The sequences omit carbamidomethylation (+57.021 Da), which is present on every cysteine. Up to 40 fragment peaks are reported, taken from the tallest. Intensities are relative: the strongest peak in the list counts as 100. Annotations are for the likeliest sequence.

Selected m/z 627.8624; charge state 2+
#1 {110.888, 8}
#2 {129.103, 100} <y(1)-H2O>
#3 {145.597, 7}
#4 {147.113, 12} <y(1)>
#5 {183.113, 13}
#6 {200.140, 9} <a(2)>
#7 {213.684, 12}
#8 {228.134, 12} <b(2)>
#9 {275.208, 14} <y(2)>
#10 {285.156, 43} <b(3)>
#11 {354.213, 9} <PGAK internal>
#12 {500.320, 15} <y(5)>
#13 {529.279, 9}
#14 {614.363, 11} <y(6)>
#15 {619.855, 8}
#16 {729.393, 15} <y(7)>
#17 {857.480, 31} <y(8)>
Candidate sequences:
- LNGIKDNPGAKK: very strong, 99%
Modifications: none | Formula: C54H95N17O17 | Calculated mass: 1253.7092 Da | Intensity explained: 83% | Measured neutral mass: 1253.710 Da

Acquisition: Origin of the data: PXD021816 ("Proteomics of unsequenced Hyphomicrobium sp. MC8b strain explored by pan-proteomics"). Species of origin: Hyphomicrobium sp. MC8b. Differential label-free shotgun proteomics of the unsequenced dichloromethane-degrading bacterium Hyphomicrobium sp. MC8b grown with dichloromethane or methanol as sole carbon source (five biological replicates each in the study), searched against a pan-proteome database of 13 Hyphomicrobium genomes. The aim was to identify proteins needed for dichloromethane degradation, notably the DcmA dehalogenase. The sample: strain: MC8b; material: cells; medium: mineral minimal medium; time: exponential phase; genome: PRJEB40967. Proteins were proteolysed with trypsin. The instrument in this experiment was Q Exactive HF.